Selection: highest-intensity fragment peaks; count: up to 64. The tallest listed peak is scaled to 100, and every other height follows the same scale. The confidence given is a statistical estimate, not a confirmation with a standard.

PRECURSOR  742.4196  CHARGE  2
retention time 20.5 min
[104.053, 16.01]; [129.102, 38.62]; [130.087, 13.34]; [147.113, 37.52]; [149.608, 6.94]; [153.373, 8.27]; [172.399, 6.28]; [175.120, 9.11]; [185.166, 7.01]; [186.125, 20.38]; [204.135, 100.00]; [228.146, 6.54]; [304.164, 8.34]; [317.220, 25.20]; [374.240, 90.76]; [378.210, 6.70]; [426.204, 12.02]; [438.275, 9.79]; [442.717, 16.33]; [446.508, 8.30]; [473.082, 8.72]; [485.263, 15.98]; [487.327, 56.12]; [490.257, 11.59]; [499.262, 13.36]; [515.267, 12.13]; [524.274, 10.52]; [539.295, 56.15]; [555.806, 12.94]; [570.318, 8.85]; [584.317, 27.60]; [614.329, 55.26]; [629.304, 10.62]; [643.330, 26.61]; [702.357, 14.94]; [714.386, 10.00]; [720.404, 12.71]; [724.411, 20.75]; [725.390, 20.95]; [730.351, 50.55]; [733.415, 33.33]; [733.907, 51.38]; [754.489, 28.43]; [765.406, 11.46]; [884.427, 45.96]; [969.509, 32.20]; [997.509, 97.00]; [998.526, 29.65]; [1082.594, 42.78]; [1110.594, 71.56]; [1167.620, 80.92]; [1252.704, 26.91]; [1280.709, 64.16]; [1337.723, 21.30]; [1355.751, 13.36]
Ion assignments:
y1-H2O: 129.102
y1-NH3: 130.087
y1: 147.113
y2-H2O: 186.125
y2: 204.135
b2: 228.146
y3: 317.220
y4: 374.240
internal-PGIIG: 438.275
b9++: 442.717
y5: 487.327
b10-H2O++: 490.257
b10++: 499.262
b5: 515.267
b11++: 555.806
b12++: 584.317
b6: 629.304
a7: 702.357
b7: 730.351
precursor-H2O++: 733.415
precursor-NH3++: 733.907
y8: 754.489
b9: 884.427
b10: 997.509
a11: 1082.594
b11: 1110.594
b12: 1167.620
a13: 1252.704
b13: 1280.709
b14: 1337.723
Candidate: RAGTENTPGIIGLGK
How sure: 0.99
Lower-ranked matches: -
Modified residues: none; Elemental formula: C63H110N20O21; Error: +6.2 ppm; Bonds covered: 10 of 14; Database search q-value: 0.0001; From protein: Cysteine desulfurase IscS (iscS, A0A1M6IDC8)

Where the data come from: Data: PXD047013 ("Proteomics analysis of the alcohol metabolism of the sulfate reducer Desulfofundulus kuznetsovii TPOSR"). Derived from Desulfofundulus sp. TPOSR. Conditions of this sample: strain: TPOSR (DSM 110707); genome: GCF_011393055.1; material: cells; treatment: lactate (20 mM) as electron donor; time: mid-exponential phase. The digesting enzyme was trypsin. The mass spectrometer used was Orbitrap Exploris 480, with HCD as the fragmentation method.